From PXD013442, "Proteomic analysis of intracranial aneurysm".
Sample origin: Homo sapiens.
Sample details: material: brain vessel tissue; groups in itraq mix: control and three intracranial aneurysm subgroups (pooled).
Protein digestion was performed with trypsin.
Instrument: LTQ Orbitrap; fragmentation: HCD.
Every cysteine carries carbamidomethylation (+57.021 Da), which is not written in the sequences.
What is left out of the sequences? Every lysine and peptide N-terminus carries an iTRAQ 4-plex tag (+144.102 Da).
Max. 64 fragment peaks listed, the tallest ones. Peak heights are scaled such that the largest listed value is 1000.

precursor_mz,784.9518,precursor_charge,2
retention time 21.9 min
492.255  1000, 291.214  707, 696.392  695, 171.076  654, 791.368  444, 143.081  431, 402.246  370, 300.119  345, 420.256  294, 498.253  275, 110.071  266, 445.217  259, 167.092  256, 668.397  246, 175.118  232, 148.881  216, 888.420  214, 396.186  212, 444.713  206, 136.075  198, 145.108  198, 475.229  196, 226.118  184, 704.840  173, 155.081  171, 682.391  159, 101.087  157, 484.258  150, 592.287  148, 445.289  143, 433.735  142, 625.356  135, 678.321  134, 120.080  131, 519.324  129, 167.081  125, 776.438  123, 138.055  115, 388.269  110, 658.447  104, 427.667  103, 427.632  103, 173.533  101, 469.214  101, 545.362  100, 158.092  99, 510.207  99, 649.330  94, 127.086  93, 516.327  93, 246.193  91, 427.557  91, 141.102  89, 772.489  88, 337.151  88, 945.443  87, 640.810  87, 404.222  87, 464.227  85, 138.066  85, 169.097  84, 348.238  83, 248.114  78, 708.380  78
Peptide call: KQINDYVEK
Match confidence: 0.98
Could also be: none in contention
Mass error: -2.9 ppm
Intensity explained: 20%
Protein's organism: Homo sapiens
Observed mass: 1567.889 Da
Peak identities:
492.255  1000 unassigned, 291.214  707 y1, 696.392  695 unassigned, 171.076  654 unassigned, 791.368  444 unassigned, 143.081  431 unassigned, 402.246  370 y2-H2O, 300.119  345 unassigned, 420.256  294 y2, 498.253  275 unassigned, 110.071  266 unassigned, 445.217  259 unassigned, 167.092  256 unassigned, 668.397  246 unassigned, 175.118  232 unassigned, 148.881  216 unassigned, 888.420  214 unassigned, 396.186  212 unassigned, 444.713  206 unassigned, 136.075  198 imm. Y, 145.108  198 cleaved tag, 475.229  196 unassigned, 226.118  184 unassigned, 704.840  173 unassigned, 155.081  171 unassigned, 682.391  159 y4, 101.087  157 unassigned, 484.258  150 unassigned, 592.287  148 unassigned, 445.289  143 unassigned, 433.735  142 unassigned, 625.356  135 unassigned, 678.321  134 unassigned, 120.080  131 unassigned, 519.324  129 y3, 167.081  125 unassigned, 776.438  123 p-NH3++, 138.055  115 unassigned, 388.269  110 unassigned, 658.447  104 b3, 427.667  103 unassigned, 427.632  103 unassigned, 173.533  101 unassigned, 469.214  101 unassigned, 545.362  100 b2, 158.092  99 unassigned, 510.207  99 unassigned, 649.330  94 unassigned, 127.086  93 unassigned, 516.327  93 unassigned, 246.193  91 unassigned, 427.557  91 unassigned, 141.102  89 unassigned, 772.489  88 b4, 337.151  88 unassigned, 945.443  87 unassigned, 640.810  87 unassigned, 404.222  87 unassigned, 464.227  85 unassigned, 138.066  85 unassigned, 169.097  84 unassigned, 348.238  83 unassigned, 248.114  78 unassigned, 708.380  78 unassigned